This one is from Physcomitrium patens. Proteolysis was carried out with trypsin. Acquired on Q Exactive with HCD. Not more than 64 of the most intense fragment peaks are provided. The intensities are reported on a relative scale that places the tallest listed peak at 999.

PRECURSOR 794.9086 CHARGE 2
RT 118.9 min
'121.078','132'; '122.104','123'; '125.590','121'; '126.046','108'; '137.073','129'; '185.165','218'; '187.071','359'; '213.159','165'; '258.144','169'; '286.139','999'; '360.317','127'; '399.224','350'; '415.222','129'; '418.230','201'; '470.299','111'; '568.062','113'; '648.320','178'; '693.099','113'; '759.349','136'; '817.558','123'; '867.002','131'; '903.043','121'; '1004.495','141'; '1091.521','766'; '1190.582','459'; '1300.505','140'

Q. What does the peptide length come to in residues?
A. 15 residues long.

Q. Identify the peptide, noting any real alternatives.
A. GEVIVSDLQTEN[Deamidated]GVK
Confidence in the match: 90%

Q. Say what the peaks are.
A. 185.165 = int(VI-28); 187.071 = b2; 213.159 = int(VI); 258.144 = a3; 286.139 = b3; 399.224 = b4; 415.222 = int(IVSD); 418.230 = y4; 648.320 = y6; 759.349 = y7-17; 1004.495 = y9; 1091.521 = y10; 1190.582 = y11

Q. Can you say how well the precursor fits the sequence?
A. The m/z calculates to 794.9069, so the error is +2.2 ppm.